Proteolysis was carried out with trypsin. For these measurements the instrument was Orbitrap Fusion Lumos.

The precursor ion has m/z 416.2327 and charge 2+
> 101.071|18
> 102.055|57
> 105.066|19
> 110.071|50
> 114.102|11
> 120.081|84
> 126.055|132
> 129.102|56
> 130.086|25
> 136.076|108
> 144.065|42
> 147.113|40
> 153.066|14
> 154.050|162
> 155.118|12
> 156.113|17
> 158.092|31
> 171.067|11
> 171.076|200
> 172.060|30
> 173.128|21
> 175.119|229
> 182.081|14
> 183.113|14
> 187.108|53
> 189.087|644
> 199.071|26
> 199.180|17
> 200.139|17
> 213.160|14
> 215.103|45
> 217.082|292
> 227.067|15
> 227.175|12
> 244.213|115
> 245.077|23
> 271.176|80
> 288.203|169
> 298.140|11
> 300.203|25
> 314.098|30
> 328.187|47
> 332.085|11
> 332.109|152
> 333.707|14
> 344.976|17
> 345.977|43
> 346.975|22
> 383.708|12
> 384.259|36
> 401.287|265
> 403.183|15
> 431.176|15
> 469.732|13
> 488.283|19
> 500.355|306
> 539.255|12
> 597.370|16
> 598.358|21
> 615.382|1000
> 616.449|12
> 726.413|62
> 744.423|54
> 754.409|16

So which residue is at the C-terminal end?
Arginine, written R.

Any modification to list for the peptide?
No reportable modification.

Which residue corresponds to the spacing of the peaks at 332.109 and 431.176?
Gap: 99.067 | Match: valine (V) | Residue mass: 99.068

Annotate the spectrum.
ion	m/z
y5	615.382
a2	189.087
y4	500.355
b2	217.082
y3	401.287
y1	175.119
y2	288.203
b3	332.109
y2-NH3	271.176
y6-H2O	726.413
E immonium	102.055
y6	744.423
DV-CO internal	187.108
DVI internal	328.187
DV internal	215.103
y3-NH3	384.259
y1-NH3	158.092
b3-H2O	314.098
b2-H2O	199.071
ED internal	245.077
y5-NH3	598.358
IL-CO internal	199.180
y5-H2O	597.370
ED-H2O internal	227.067
a4	403.183
b4	431.176
VI internal	213.160
IL internal	227.175

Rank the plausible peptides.
SEDVILR, probability 99%

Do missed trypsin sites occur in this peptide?
Count: 0.

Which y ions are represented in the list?
y1, y2, y3, y4, y5 and y6.

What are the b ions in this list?
b2, b3 and b4.

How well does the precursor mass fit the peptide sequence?
The calculated m/z equals 416.2322; accordingly, the error equals +1.3 ppm.